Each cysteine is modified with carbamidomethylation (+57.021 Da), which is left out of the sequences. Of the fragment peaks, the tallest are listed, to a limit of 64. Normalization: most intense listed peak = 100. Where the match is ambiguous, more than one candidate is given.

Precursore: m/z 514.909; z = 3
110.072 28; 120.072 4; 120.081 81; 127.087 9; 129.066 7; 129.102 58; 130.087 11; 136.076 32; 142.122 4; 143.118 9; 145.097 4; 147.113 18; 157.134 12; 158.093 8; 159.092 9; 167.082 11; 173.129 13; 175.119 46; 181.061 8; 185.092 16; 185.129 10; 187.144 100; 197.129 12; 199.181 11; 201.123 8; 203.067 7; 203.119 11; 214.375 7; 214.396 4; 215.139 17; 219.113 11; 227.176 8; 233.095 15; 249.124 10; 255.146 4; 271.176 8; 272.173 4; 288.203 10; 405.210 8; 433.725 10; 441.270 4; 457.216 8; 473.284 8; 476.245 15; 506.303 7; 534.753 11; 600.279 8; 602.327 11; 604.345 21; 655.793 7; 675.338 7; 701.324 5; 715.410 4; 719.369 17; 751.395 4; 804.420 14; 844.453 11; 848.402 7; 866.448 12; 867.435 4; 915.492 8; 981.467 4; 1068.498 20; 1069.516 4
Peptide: TIEMSDFDKATER (prob. 0.99)
Modified residues: none | Matched intensity: 47% | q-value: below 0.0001 | Taxon: Dreissena polymorpha | Stretches of unproven order: T1-I2, T11-E12
Peak annotations: F immonium (120.081), y1-NH3 (158.093), y1 (175.119), a2 (187.144), b2-H2O (197.129), internal-SD (203.067), b2 (215.139), y3 (405.210), y7^2 (433.725), b4-H2O (457.216), y4 (476.245), y9^2 (534.753), y10^2 (600.279), y5 (604.345), y11-H2O^2 (655.793), y6 (719.369), y7 (866.448), y8 (981.467), y9 (1068.498)

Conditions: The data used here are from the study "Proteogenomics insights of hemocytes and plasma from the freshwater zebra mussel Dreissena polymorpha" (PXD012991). Sample species: Dreissena polymorpha. Proteolysis was carried out with trypsin. Data were collected on Q Exactive.